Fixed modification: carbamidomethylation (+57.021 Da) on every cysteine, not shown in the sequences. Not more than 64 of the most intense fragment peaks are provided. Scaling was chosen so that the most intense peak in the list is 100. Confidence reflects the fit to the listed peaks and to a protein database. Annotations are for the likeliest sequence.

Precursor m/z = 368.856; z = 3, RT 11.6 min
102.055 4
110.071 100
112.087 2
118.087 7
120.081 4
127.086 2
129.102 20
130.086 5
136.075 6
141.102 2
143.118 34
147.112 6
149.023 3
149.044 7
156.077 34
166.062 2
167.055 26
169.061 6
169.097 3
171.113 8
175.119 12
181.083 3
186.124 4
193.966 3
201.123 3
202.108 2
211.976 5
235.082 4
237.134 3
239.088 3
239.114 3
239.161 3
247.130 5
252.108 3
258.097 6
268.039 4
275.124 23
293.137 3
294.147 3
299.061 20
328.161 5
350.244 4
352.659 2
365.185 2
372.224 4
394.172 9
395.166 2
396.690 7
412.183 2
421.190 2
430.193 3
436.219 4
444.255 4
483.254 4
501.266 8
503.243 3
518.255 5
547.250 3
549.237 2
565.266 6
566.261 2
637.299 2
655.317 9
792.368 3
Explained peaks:
y1: 175.119
y4: 518.255
y5: 655.317
y5^2: 328.161
y6: 792.368
y6^2: 396.690
y8^2: 503.243
y5-H2O: 637.299
a2: 186.124
immonium E: 102.055
immonium H: 110.071
immonium R-NH3: 112.087
Peptide matches:
* VNVHHEVDR 98%
Chemical formula: C46H73N17O15; Theoretical neutral mass: 1103.5472 Da; Stretches of unproven order: N2-V3, E6-D8

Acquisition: organism=Arabidopsis thaliana. Digestion of the proteins employed trypsin. Run on Q Exactive HF-X, fragmented with HCD.